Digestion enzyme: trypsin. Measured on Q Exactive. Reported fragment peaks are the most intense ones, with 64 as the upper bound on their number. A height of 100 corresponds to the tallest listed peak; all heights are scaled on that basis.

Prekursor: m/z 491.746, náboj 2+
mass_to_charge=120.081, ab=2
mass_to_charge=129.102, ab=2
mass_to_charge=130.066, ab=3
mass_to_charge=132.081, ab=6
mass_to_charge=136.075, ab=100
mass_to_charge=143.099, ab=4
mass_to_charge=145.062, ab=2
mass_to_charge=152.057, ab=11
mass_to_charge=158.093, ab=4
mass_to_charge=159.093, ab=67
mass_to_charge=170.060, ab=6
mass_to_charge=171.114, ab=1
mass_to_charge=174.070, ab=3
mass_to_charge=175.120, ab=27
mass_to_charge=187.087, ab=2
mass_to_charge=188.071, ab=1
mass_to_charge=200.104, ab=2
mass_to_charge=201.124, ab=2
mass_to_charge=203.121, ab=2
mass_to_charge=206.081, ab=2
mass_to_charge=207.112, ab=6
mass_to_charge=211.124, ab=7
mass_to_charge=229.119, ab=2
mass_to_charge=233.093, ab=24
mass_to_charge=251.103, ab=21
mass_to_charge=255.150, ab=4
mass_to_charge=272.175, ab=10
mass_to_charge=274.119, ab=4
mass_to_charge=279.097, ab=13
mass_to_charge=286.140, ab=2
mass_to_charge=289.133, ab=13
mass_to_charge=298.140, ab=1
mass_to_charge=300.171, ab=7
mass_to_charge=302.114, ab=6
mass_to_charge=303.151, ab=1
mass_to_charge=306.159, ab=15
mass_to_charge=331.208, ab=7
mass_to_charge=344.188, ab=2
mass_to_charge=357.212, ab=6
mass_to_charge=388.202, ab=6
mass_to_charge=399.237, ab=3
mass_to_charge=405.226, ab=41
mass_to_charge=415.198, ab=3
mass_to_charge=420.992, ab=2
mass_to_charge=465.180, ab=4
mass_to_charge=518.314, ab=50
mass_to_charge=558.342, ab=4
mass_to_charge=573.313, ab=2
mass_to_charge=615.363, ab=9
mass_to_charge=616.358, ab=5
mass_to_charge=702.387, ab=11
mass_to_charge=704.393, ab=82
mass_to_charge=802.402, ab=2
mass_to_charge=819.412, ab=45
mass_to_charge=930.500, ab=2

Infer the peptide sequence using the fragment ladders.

Precursor: m/z 491.746; charge: 2+; neutral mass: 981.477 Da.

y ions in order from the C-terminus, measured from water plus a proton (19.018):
y1 175.120: +156.102 = R
y2 306.159: +131.039 = M
y3 405.226: +99.067 = V
y4 518.314: +113.088 = L/I
y5 704.393: +186.079 = W
y6 819.412: +115.019 = D
From the final y ion to the whole peptide (MH+): 163.07 = Y

With a proton (1.007) as the starting point, the b ladder from the N-terminus reads:
b2 279.097: +278.090 = a mass that would fit D + Y, or F + M, or M + M(+15.99)
b3 465.180: +186.083 = W

It matches YDWLVMR, which is 981.474 Da by calculation. The mass differences alone cannot distinguish L from I.

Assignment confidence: 0.99
Peak identities: 136.075 = imm Y; 158.093 = y1-NH3; 159.093 = imm W; 175.120 = y1; 251.103 = a2; 272.175 = int WL-CO; 274.119 = int DW-CO; 279.097 = b2; 289.133 = y2-NH3; 300.171 = int WL; 302.114 = int DW; 306.159 = y2; 344.188 = y5-NH3^2+; 388.202 = y3-NH3; 399.237 = int WLV; 405.226 = y3; 415.198 = int DWL; 465.180 = b3; 518.314 = y4; 704.393 = y5; 802.402 = y6-NH3; 819.412 = y6
Probable second peptide in the scan: AAGLDIDLSGGGLGVR/3 at m/z 490.94, with 200.104 = b3; 331.208 = y3; 702.387 = y8; 930.500 = y10